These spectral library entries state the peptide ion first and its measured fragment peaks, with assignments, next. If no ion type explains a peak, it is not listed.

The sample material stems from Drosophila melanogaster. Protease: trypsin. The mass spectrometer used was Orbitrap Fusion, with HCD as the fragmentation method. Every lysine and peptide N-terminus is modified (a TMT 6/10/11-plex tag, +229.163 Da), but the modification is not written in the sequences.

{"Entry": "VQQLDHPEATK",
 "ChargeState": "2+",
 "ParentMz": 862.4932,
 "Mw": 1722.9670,
 "peak_list": [[227.102, 26, "internal PE"], [230.170, 999, "cleaved tag"], [235.118, 47, "internal HP"], [253.093, 25, "internal DH"], [298.139, 24, "internal PEA"], [301.243, 229, "a1+"], [329.238, 370, "b1+"], [376.275, 316, "y1+"], [429.301, 47, "a2+"], [457.296, 300, "b2+"], [477.323, 169, "y2+"], [548.359, 251, "y3+"], [557.361, 103, "a3+"], [585.355, 346, "b3+"], [670.444, 66, "a4+"], [677.401, 106, "y4+"], [698.437, 121, "b4+"], [756.444, 40, "y5-H2O+"], [774.455, 927, "y5+"], [813.466, 931, "b5+"], [853.984, 70, "precursor-NH3++"], [893.500, 104, "y6-H2O+"], [911.513, 261, "y6+"], [922.529, 156, "a6+"], [950.525, 268, "b6+"], [1026.540, 78, "y7+"], [1027.547, 80, "y7+ M+1"], [1139.622, 25, "y8+"]]}
Match confidence: 0.99

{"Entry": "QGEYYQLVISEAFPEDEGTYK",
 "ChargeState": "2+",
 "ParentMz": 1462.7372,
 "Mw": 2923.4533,
 "peak_list": [[136.076, 37, "imm Y"], [227.103, 41, "internal PE"], [230.170, 671, "cleaved tag"], [288.119, 42, "internal SEA"], [292.129, 34, "internal YQ"], [330.233, 136, "a1+"], [342.129, 83, "internal PED"], [350.134, 36, "internal GEY"], [358.228, 281, "b1+"], [376.275, 411, "y1+"], [405.212, 28, "internal YQL"], [415.250, 129, "b2+"], [455.193, 32, "internal YYQ"], [471.172, 37, "internal PEDE"], [516.297, 181, "a3+"], [539.338, 293, "y2+"], [544.292, 653, "b3+"], [640.386, 135, "y3+"], [679.361, 208, "a4+"], [697.408, 346, "y4+"], [707.355, 568, "b4+"], [808.440, 131, "y5-H2O+"], [826.451, 384, "y5+"], [842.424, 205, "a5+"], [870.419, 450, "b5+"], [941.477, 189, "y6+"], [970.482, 198, "a6+"], [981.451, 40, "b6-NH3+"], [998.477, 999, "b6+"], [1052.508, 28, "y7-H2O+"], [1070.519, 26, "y7+"], [1083.566, 130, "a7+"], [1094.531, 33, "b7-NH3+"], [1111.560, 653, "b7+"], [1149.562, 86, "y8-H2O+"], [1167.571, 712, "y8+"], [1182.633, 86, "a8+"], [1193.604, 46, "b8-NH3+"], [1210.629, 478, "b8+"], [1314.640, 143, "y9+"], [1323.712, 181, "b9+"], [1385.676, 114, "y10+"], [1392.733, 31, "b10-H2O+"], [1410.745, 54, "b10+"], [1514.715, 40, "y11+"], [1521.777, 40, "b11-H2O+"], [1539.787, 62, "b11+"], [1601.750, 115, "y12+"], [1610.829, 56, "b12+"], [1714.835, 71, "y13+"], [1757.895, 27, "b13+"]]}
Match confidence: 0.99

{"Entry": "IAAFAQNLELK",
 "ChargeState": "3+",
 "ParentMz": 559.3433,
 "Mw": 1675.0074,
 "peak_list": [[120.081, 170, "imm F"], [200.103, 72, "internal AQ"], [200.139, 48, "internal NL-CO"], [215.139, 33, "internal LE-CO"], [228.134, 29, "internal NL"], [230.170, 210, "cleaved tag"], [243.108, 52, "internal QN"], [243.134, 33, "internal LE"], [314.145, 20, "internal AQN"], [315.259, 48, "a1+"], [339.166, 15, "internal NLE-H2O"], [343.254, 99, "b1+"], [357.176, 18, "internal NLE"], [376.275, 570, "y1+"], [414.291, 161, "b2+"], [457.333, 34, "a3+"], [478.287, 17, "y6-H2O++"], [485.328, 604, "b3+"], [489.359, 684, "y2+"], [600.391, 115, "y3-H2O+"], [604.401, 84, "a4+"], [618.402, 570, "y3+"], [632.396, 999, "b4+"], [675.439, 43, "a5+"], [703.433, 494, "b5+"], [731.486, 140, "y4+"], [803.497, 41, "a6+"], [828.502, 38, "y5-NH3+"], [831.492, 232, "b6+"], [845.529, 105, "y5+"], [917.539, 23, "a7+"], [928.506, 21, "b7-NH3+"], [945.535, 141, "b7+"], [956.559, 15, "y6-NH3+"]]}
Match confidence: 0.99